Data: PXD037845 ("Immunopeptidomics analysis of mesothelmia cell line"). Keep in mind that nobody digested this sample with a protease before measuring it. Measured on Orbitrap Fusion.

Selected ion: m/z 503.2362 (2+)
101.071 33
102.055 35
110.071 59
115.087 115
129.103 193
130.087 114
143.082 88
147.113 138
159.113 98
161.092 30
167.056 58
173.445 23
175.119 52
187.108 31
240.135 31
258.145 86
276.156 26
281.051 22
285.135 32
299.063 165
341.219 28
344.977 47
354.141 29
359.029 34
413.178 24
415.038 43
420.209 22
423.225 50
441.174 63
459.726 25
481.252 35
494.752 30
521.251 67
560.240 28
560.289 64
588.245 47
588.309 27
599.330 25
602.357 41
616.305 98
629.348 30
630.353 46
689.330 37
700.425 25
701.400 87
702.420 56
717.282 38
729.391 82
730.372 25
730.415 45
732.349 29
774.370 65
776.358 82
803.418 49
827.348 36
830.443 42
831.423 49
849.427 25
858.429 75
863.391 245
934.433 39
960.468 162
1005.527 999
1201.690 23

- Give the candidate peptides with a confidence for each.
  AASSEHFEK
Probability: 99%

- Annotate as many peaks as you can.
  102.055 → Imm-E
110.071 → Imm-H
115.087 → a2
129.103 → y1-H2O
130.087 → y1-NH3
143.082 → b2
147.113 → y1
258.145 → y2-H2O
276.156 → y2
354.141 → internal SEH
423.225 → y3
441.174 → internal SSEH
560.289 → y4
689.330 → y5
776.358 → y6
863.391 → y7
934.433 → y8

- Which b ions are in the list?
  b2.

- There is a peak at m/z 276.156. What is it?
  The peak at m/z 276.156 belongs to y2, i.e. the last 2 residues (EK), charge 1+.